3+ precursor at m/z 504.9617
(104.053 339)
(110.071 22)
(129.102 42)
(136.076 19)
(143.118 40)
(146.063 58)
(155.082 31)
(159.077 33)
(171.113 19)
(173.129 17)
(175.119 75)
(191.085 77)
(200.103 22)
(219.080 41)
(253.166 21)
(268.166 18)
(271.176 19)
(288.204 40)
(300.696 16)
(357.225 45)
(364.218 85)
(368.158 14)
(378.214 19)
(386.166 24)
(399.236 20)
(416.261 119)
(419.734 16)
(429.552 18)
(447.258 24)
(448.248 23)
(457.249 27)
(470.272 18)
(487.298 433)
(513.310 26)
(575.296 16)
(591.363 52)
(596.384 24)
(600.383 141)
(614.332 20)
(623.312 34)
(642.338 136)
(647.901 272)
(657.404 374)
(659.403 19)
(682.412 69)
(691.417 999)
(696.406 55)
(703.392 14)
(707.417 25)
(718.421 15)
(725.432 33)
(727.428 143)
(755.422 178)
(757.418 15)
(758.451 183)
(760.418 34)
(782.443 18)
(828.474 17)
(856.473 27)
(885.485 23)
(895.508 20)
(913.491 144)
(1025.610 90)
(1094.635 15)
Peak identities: 175.119 y1, 288.204 y2, 416.261 y3, 487.298 y4, 600.383 y5, 300.696 y5++, 657.404 y6, 758.451 y7, 1025.610 y10, 513.310 y10++, 591.363 y11++, 647.901 y12++, 691.417 y13++, 219.080 b2, 642.338 b6, 755.422 b7, 378.214 b7++, 856.473 b8, 913.491 b9, 457.249 b9++, 271.176 y2-NH3, 399.236 y3-NH3, 470.272 y4-NH3, 682.412 y13-H2O++, 419.734 b8-H2O++, 448.248 b9-H2O++, 191.085 a2, 727.428 a7, 828.474 a8, 143.118 int(GI-CO), 155.082 int(PG), 159.077 int(TG), 171.113 int(GI), 200.103 int(AQ), 268.166 int(PGI), 357.225 int(SLR), 104.053 Imm-M
Suggested sequence: MSLRPGITGLAQIR
Confidence: 99%
Mods: none | Chemical formula: C65H117N21O18S | Precursor mass error: +1.8 ppm | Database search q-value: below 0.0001 | Protein: Sugar transferase (Amuc_2080, B2UPB8) | Organism: Akkermansia muciniphila | Stretches of unproven order: P5-G6

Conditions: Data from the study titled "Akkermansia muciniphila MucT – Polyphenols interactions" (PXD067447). The sample analysed here came from Akkermansia muciniphila ATCC BAA-835. Recorded for this sample: strain: MucT (ATCC BAA-835); material: cells; medium: basal medium; treatment: vehicle control; time: 21 h. Protease: trypsin. MS/MS on Orbitrap Exploris 480, fragmentation by HCD.